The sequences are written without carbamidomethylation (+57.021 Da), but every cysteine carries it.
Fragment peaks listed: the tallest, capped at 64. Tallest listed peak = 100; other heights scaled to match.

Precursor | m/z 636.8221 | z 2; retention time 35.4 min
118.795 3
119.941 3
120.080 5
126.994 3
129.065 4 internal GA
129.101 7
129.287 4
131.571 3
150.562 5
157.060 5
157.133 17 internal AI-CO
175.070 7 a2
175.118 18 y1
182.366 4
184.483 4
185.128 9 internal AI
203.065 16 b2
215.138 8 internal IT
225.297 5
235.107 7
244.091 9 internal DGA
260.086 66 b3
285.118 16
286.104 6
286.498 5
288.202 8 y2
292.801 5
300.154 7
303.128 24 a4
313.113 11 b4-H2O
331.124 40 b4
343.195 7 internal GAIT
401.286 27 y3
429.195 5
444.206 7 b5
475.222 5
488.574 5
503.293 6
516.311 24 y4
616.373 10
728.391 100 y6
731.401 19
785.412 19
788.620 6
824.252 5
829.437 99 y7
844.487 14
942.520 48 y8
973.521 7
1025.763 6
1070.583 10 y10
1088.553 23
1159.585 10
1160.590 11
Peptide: SDGAITPDDILR
Est. probability: 0.99
Other contenders: none close
Mods: none; Calculated monoisotopic mass: 1271.6357 Da; Error: -4.8 ppm; Matched intensity: 69%; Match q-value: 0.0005; From protein: DNA-directed RNA polymerase subunit beta' (rpoC, A5FIJ4); Protein positions: 1217-1228; Protein's organism: Flavobacterium johnsoniae; Measured neutral mass: 1271.630 Da; Specificity: one end was not made by the enzyme

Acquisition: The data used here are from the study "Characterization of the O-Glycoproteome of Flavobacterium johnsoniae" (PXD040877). Organism(s): Flavobacterium johnsoniae UW101. Sample details: strain: UW101; material: soluble fraction; extract: SDS-PAGE gel bands, trypsin digest. enzyme=trypsin. Instrument: Orbitrap Fusion Lumos.